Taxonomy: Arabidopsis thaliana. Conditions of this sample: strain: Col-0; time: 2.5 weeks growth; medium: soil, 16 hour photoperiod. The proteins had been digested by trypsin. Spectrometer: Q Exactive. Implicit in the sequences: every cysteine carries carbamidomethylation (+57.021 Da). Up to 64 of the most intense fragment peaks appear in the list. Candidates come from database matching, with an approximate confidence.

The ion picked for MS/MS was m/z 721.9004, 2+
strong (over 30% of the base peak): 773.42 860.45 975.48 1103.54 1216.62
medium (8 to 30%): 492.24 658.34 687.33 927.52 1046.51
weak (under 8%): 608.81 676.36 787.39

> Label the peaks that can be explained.
y4+ (492.24); y12++ (608.81); y6+ (676.36); y7+ (773.42); y8+ (860.45); y9+ (975.48); y10+ (1046.51); y11+ (1103.54); y12+ (1216.62)

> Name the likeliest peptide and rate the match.
LILGADSPAITESR
Confidence in the match: 0.99

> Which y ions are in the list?
y4, y6, y7, y8, y9, y10, y11 and y12.

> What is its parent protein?
Aspartate aminotransferase, cytoplasmic isozyme 1 (ASP2, P46645), residues 85 to 98; the same sequence is also encoded elsewhere (other genes: 1).

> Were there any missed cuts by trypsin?
No missed cleavages.

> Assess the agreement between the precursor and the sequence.
The m/z should be 721.8961 in theory, so the error is +5.9 ppm.